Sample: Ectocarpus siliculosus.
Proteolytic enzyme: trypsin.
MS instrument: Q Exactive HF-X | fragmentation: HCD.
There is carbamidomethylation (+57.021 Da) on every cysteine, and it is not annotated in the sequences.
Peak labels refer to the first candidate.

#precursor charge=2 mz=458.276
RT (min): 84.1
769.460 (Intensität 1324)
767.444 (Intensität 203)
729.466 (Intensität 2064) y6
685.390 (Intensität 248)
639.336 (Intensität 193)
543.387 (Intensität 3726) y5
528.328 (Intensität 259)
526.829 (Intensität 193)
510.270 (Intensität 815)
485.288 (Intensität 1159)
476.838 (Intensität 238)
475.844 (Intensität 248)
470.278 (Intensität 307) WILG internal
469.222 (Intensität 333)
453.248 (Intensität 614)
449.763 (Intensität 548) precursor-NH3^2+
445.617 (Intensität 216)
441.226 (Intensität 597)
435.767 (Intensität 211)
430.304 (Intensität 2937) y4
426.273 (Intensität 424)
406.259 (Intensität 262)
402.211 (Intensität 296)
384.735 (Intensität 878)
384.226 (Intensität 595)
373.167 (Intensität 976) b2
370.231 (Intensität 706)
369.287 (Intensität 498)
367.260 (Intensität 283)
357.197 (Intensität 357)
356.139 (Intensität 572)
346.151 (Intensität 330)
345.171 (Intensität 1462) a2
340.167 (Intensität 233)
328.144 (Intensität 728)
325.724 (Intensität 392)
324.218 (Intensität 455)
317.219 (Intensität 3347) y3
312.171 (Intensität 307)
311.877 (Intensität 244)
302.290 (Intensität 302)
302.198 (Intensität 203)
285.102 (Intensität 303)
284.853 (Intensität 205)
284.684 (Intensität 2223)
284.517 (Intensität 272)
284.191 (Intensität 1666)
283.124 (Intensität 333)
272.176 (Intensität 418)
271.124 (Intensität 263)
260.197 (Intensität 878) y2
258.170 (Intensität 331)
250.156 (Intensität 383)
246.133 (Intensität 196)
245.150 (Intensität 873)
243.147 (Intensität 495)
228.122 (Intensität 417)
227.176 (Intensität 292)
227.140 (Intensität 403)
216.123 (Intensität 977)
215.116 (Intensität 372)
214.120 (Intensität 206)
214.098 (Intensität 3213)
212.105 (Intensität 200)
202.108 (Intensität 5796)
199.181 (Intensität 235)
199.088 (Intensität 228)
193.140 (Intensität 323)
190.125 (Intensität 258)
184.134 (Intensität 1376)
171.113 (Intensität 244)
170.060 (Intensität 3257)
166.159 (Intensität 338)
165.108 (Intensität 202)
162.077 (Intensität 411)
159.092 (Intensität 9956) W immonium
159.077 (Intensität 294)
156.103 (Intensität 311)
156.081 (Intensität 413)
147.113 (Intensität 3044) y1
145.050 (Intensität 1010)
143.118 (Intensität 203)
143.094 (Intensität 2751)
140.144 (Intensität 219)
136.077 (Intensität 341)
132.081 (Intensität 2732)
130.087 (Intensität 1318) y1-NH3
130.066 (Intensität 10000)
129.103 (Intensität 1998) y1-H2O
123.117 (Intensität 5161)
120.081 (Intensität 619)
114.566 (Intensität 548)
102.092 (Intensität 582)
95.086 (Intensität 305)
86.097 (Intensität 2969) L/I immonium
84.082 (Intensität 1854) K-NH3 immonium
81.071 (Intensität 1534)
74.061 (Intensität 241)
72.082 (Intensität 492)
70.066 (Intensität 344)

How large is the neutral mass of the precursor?
The value is 914.537 Da, the product of (m/z − 1.00728) and 2.

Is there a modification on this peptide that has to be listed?
No modifications to list.

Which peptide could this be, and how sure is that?
  WWILGLK | 99%

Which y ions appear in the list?
y1, y2, y3, y4, y5 and y6.

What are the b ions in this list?
b2.